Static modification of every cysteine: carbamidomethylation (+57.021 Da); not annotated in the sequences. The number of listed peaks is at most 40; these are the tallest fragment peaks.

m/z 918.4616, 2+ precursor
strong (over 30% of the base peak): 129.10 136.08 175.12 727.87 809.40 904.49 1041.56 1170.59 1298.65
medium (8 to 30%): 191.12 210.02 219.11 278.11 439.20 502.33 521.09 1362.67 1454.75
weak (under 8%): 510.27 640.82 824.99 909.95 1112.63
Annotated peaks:
m/z 136.08: imm(Y)
m/z 175.12: y_1
m/z 191.12: a_2
m/z 219.11: b_2
m/z 439.20: b_4
m/z 502.33: y_4
m/z 640.82: y_10-18^2
m/z 727.87: y_12^2
m/z 809.40: y_13^2
m/z 904.49: y_7
m/z 909.95: parent-17^2
m/z 1041.56: y_8
m/z 1170.59: y_9
m/z 1298.65: y_10
m/z 1454.75: y_12
Peptide matches:
#1 AFYGVQEHCLETLLR (99%)
PTMs: only the fixed ones
Chemical formula: C82H126N22O24S
Bond coverage: 9 of 14
From protein: SAM-dependent methyltransferase (PP_5469, A0A140FW18)
Residues: 385-399
Species: Pseudomonas putida
Precursor neutral mass: 1834.909 Da
Order not fixed by the main ion series: A1-F2, C9-E11, T12-L14

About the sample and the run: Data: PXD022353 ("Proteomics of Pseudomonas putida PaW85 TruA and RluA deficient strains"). The sample material stems from Pseudomonas putida KT2440. Experimental condition: strain: PaW85 (KT2440 isogenic); material: whole cells; genotype: truA deletion; medium: M9 glucose + casamino acids; time: mid-log phase. Enzyme: trypsin. Spectra from LTQ Orbitrap XL.